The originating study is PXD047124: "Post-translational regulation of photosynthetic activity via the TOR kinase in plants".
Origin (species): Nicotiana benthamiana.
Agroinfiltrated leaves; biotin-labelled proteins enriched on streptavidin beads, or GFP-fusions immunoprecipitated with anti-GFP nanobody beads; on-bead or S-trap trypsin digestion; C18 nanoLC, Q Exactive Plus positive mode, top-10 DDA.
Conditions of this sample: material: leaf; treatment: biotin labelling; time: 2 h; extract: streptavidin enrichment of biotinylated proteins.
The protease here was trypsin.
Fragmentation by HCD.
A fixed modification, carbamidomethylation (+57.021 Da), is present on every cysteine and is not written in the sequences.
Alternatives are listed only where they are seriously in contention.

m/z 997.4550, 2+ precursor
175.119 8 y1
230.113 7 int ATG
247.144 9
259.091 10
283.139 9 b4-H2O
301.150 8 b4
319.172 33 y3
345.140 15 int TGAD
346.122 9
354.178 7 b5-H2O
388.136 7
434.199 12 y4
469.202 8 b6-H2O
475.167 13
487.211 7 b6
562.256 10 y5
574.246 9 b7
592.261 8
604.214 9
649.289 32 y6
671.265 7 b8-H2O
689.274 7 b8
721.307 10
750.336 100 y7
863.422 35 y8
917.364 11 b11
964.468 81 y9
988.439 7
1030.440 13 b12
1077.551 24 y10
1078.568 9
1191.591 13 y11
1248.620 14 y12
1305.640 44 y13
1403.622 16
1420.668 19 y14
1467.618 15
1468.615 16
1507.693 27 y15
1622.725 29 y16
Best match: AATGADSDGGNITITSQDGSR
Confidence: near certain
Also possible: none
Modifications: none | Formula: C77H128N26O36 | Error: -1.5 ppm | Intensity explained: 81% | Bonds covered: 16 of 20 | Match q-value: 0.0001 | Measured neutral mass: 1992.895 Da | Order taken from the database: A1-G4, G19-S20